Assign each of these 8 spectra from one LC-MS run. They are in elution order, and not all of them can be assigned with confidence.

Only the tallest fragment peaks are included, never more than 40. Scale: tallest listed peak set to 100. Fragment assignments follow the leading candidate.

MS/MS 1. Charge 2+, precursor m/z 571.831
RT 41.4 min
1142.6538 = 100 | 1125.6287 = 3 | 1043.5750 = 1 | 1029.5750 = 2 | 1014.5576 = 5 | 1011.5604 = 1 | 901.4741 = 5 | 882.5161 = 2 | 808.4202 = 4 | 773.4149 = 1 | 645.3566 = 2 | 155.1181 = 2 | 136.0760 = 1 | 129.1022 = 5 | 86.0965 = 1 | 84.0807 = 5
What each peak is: y5 645.3566 | y6 773.4149 | y7 901.4741 | y8 1014.5576 | b7 882.5161 | b8 1011.5604 | prec 1142.6538 | Imm-K-NH3 84.0807 | Imm-L/I 86.0965
Best candidate: KLQQRIDEL 90%

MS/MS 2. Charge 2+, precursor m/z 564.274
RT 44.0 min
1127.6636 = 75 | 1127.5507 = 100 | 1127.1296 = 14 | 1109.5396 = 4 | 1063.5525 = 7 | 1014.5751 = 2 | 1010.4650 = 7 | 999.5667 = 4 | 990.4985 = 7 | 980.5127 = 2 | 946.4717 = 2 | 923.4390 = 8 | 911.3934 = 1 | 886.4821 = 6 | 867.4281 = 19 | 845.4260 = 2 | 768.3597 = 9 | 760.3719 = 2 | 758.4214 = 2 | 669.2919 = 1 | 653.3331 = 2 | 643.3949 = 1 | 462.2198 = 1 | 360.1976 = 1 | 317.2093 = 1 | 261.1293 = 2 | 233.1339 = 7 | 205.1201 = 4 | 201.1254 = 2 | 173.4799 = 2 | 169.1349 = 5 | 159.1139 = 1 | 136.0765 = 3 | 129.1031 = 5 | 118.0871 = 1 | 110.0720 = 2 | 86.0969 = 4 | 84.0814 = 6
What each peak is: y1 118.0871 | y2 205.1201 | y5 653.3331 | y6 768.3597 | y7 867.4281 | y8 980.5127 | b2 261.1293 | b3 360.1976 | b6 760.3719 | b7 923.4390 | b7^2 462.2198 | b8 1010.4650 | b8-CH4SO 946.4717 | a2 233.1339 | prec 1127.5507 | Imm-L/I 86.0969 | Imm-Y 136.0765
Best candidate: M[+15.9949]IVDREYSV 99%
Likely interfering peptide: KLQDNLRQL [z=2] - y5 643.3949 | y6 758.4214 | y7 886.4821 | y8 999.5667

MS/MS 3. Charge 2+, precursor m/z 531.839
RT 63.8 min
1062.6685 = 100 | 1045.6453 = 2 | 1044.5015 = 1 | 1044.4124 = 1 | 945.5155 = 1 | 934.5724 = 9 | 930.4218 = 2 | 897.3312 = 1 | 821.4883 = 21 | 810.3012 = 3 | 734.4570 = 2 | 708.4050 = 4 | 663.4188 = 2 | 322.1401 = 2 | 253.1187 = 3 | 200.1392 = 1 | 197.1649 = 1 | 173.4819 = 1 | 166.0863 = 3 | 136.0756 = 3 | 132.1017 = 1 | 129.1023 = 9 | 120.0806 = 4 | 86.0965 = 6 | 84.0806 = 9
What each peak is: y1 132.1017 | y5 663.4188 | y6 734.4570 | y7 821.4883 | y8 934.5724 | prec 1062.6685 | internal-SAY 322.1401 | Imm-K-NH3 84.0806 | Imm-L/I 86.0965 | Imm-Y 136.0756
Best candidate: KLSAYVLRL 90% or KLSAYVIRL 10%

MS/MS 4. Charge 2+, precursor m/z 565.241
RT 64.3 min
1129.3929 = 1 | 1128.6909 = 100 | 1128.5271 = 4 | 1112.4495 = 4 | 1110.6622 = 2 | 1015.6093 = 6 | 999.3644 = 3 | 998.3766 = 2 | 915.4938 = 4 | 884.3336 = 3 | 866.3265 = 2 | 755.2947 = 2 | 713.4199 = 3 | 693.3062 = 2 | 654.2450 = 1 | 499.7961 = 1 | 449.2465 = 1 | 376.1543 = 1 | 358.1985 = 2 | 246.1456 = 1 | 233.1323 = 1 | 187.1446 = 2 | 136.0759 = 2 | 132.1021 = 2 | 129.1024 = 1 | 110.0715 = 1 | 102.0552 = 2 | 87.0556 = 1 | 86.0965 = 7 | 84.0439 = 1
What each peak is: y1 132.1021 | y2 246.1456 | b3 376.1543 | b5 654.2450 | b6 755.2947 | b7 884.3336 | b8 998.3766 | b7-H2O 866.3265 | a2 233.1323 | Imm-E-H2O 84.0439 | Imm-L/I 86.0965 | Imm-N 87.0556 | Imm-E 102.0552 | Imm-Y 136.0759
Best candidate: M[+15.9949]LDYDTENL 90%

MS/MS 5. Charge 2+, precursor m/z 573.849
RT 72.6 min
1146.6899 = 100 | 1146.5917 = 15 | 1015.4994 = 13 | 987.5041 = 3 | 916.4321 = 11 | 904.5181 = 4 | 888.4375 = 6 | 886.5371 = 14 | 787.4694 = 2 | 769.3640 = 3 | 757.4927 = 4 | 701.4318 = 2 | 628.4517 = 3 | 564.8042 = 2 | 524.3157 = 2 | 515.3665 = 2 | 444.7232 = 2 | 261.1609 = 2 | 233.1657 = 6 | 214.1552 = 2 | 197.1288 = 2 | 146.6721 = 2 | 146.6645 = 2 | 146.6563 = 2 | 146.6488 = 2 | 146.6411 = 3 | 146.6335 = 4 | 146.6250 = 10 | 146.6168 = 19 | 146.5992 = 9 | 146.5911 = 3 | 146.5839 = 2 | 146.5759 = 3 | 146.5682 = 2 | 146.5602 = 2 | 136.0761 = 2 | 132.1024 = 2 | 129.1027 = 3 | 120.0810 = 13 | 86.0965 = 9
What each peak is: y4 515.3665 | y5 628.4517 | y6 757.4927 | y7 886.5371 | b2 261.1609 | a2 233.1657 | prec 1146.6899 | Imm-L/I 86.0965 | Imm-F 120.0810
Best candidate: FLEEIIKRV 99%

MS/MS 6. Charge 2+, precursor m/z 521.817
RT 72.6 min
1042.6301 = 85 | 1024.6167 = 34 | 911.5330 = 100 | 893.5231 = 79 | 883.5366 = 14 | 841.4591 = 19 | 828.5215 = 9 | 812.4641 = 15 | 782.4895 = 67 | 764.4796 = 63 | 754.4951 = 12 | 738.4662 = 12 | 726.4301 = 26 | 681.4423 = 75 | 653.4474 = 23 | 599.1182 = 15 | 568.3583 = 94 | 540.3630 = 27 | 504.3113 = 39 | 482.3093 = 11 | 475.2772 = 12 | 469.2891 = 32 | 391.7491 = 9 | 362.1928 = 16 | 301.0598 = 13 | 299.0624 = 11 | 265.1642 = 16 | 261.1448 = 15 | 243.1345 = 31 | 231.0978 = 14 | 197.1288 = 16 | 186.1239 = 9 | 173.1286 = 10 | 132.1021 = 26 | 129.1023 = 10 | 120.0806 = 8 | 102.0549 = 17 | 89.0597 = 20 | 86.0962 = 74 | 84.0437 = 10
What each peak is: y1 132.1021 | y2 261.1448 | y3 362.1928 | y4 475.2772 | b4 469.2891 | b5 568.3583 | b6 681.4423 | b7 782.4895 | b7^2 391.7491 | b8 911.5330 | y2-H2O 243.1345 | b7-H2O 764.4796 | b8-H2O 893.5231 | a5 540.3630 | a6 653.4474 | a7 754.4951 | a8 883.5366 | prec 1042.6301 | internal-TE 231.0978 | Imm-E-H2O 84.0437 | Imm-L/I 86.0962 | Imm-E 102.0549
Best candidate: RQLAVLTEL 99%

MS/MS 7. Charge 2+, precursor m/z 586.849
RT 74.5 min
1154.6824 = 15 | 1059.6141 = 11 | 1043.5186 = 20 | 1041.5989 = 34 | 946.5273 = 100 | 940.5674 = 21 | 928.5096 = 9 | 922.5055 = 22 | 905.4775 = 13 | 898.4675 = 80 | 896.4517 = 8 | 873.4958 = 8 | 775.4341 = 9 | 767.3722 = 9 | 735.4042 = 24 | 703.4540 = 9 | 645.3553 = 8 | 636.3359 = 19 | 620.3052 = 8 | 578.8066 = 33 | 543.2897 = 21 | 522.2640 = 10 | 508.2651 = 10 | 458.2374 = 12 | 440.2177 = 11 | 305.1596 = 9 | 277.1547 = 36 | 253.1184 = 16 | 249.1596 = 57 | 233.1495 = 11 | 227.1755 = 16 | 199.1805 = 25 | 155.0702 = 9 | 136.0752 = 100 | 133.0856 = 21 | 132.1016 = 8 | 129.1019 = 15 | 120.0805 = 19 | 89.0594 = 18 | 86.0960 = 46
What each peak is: y1 132.1016 | y2 233.1495 | y9 946.5273 | y10 1059.6141 | b2 227.1755 | b10 1041.5989 | y9-H2O 928.5096 | a2 199.1805 | Imm-L/I 86.0960
Best candidate: ILSVDGNKITI 45% or ILSTIDRELL 30% or other 25%

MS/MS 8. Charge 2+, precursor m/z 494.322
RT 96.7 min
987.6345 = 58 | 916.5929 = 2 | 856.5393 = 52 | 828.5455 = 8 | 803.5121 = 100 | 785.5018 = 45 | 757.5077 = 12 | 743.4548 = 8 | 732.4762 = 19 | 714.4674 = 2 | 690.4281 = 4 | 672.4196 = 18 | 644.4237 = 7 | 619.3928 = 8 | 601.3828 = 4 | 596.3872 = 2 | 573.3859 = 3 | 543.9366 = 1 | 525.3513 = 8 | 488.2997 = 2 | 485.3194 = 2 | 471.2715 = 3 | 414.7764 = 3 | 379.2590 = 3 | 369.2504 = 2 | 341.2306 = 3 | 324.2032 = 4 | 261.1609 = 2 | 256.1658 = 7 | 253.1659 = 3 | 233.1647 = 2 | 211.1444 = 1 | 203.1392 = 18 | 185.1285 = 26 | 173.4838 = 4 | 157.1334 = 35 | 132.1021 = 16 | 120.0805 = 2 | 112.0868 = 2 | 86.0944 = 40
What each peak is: y1 132.1021 | y2 203.1392 | y5 619.3928 | y6 732.4762 | y7 803.5121 | y8 916.5929 | b2 185.1285 | b3 256.1658 | b4 369.2504 | b5 525.3513 | b6 672.4196 | b7 785.5018 | b8 856.5393 | a2 157.1334 | a6 644.4237 | a7 757.5077 | a8 828.5455 | prec-H2O^2 485.3194 | prec 987.6345 | internal-FL-CO 233.1647 | internal-FL 261.1609 | internal-ALR 341.2306 | internal-ALRF 488.2997 | Imm-L/I 86.0944 | Imm-R-NH3 112.0868 | Imm-F 120.0805
Best candidate: ALALRFLAL 99%

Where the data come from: This sample is of Homo sapiens origin. Recorded for this sample: run type: fraction series; strain: SK-N-MC expressing HLA-A*02:01; material: cells; health: Ewing sarcoma; treatment: untreated; extract: HLA class I peptides (bb7.2 immunoprecipitation); fraction: 7. No protease was added before measurement. Measured on Orbitrap Fusion.